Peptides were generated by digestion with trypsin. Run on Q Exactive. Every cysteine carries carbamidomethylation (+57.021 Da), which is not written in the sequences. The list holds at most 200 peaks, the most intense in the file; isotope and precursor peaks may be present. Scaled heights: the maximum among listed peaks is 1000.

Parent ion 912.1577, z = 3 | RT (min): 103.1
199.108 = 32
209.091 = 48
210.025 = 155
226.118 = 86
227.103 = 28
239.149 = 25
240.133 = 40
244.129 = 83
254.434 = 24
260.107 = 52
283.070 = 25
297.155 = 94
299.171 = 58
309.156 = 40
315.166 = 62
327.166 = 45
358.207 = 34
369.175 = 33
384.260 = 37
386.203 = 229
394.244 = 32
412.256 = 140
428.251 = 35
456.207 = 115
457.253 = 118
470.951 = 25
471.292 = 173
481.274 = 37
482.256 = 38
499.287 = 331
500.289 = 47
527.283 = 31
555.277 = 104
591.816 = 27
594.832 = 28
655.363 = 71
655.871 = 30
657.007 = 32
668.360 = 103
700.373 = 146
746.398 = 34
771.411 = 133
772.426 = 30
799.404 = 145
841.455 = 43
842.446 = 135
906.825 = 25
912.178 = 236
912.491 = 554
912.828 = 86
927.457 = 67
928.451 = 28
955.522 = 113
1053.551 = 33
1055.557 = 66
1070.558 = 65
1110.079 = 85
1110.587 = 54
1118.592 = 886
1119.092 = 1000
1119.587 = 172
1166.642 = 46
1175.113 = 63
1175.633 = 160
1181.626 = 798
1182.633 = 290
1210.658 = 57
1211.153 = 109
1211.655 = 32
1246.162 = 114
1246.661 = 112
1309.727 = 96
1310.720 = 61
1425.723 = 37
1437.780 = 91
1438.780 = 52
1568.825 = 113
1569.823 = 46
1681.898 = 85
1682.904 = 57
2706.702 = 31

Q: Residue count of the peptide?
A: Number of residues: 26.

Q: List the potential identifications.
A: DKAAIPTQEVLMQKPELAAGSVPNAR 99%

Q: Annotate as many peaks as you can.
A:
199.108  int(PT)
226.118  b2-H2O
227.103  b2-NH3
244.129  b2
260.107  int(MQ)
297.155  b3-H2O
309.156  int(PTQ-H2O)
315.166  b3
327.166  int(PTQ)
358.207  a4
369.175  b4-NH3
384.260  int(KAAI)
386.203  b4
456.207  int(PTQE)
457.253  y4
471.292  a5
481.274  b5-H2O
482.256  b5-NH3
499.287  b5
500.289  b5 13C
527.283  b10++
555.277  int(PTQEV)
655.363  y13++
655.871  y13++ 13C
668.360  int(PTQEVL)
700.373  y7
771.411  y8
841.455  y16++
842.446  y9
955.522  y10
1053.551  b10
1110.079  y21-NH3++
1110.587  y21-NH3++ 13C
1118.592  y21++
1119.092  y21++ 13C
1119.587  y21++ 13C2
1166.642  b11
1181.626  y12
1182.633  y12 13C
1210.658  y23++
1211.153  y23++ 13C
1211.655  y23++ 13C2
1246.162  y24++
1246.661  y24++ 13C
1309.727  y13
1310.720  y13 13C
1437.780  y14
1438.780  y14 13C
1568.825  y15
1569.823  y15 13C
1681.898  y16
1682.904  y16 13C

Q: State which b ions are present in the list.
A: b2, b3, b4, b5, b10 and b11.

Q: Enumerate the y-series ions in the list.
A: y4, y7, y8, y9, y10, y12, y13, y14, y15, y16, y21, y23 and y24.

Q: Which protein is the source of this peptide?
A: Uncharacterized protein (C4B63_2g732, A0A2V2W4N8, Trypanosoma cruzi), residues 388 to 413; number of other genes with the same peptide: 3.